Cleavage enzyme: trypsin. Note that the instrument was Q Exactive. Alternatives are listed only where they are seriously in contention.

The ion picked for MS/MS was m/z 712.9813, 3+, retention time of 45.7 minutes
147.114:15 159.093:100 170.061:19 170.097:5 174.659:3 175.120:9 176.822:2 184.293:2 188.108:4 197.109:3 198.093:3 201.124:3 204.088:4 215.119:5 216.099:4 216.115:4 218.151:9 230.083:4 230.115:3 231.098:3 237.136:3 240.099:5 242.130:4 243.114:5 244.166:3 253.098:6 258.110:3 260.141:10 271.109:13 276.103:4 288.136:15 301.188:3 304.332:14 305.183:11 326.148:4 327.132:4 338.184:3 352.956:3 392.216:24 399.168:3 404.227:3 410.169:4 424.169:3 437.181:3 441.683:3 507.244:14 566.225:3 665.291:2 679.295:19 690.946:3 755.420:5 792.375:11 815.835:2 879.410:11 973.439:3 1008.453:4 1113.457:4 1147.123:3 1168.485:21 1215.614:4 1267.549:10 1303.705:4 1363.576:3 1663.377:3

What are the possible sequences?
1. WTQESTHVC[Carbamidomethyl]ESLGDDSSAK (prob. 90%)

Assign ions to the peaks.
147.114  y1 +K
218.151  y2 +A
305.183  y3 +S
392.216  y4 +S
507.244  y5 +D
679.295  y7 +GD
792.375  y8 +L
879.410  y9 +S
1008.453  y10 +E
1168.485  y11 +C[Carbamidomethyl]
1267.549  y12 +V
288.136  b2 +WT
201.124  y2-NH3
399.168  b3-NH3
260.141  a2
230.115  internal TQ
237.136  internal HV
240.099  internal QE-H2O
258.110  internal QE
326.148  internal STH
338.184  internal THV
159.093  Imm-W

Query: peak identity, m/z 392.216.
The peak at m/z 392.216 belongs to y4, i.e. the last 4 residues (SSAK), charge 1+.